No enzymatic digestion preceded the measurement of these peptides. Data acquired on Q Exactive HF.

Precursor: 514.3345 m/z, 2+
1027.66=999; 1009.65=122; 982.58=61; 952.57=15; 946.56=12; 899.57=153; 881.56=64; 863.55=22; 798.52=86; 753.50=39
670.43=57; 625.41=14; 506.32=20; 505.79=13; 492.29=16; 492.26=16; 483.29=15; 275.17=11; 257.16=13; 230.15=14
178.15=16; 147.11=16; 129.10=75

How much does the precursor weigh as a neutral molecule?
Multiplying (m/z − 1.00728) by 2 gives a neutral mass of 1026.654 Da.

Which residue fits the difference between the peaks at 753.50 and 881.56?
The residue mass of glutamine (Q) is 128.06, which matches the gap of 128.06.

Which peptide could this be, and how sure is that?
  KTKGPLKQK 99%

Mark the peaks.
y1-H2O+	129.10
y1+	147.11
b2+	230.15
y2-H2O+	257.16
y2+	275.17
b6+	625.41
y6+	670.43
b7+	753.50
y7+	798.52
b8-H2O+	863.55
b8+	881.56
y8+	899.57
precursor+	1027.66

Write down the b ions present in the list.
b2, b6, b7 and b8.

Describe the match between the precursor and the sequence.
That is an error of -0.5 ppm, since the calculated m/z is 514.3348.

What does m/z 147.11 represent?
The ion at m/z 147.11 is y1+, corresponding to the last residue (K), charge 1+.

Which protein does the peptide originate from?
Securin (PTTG1, O95997), residues 76 to 84.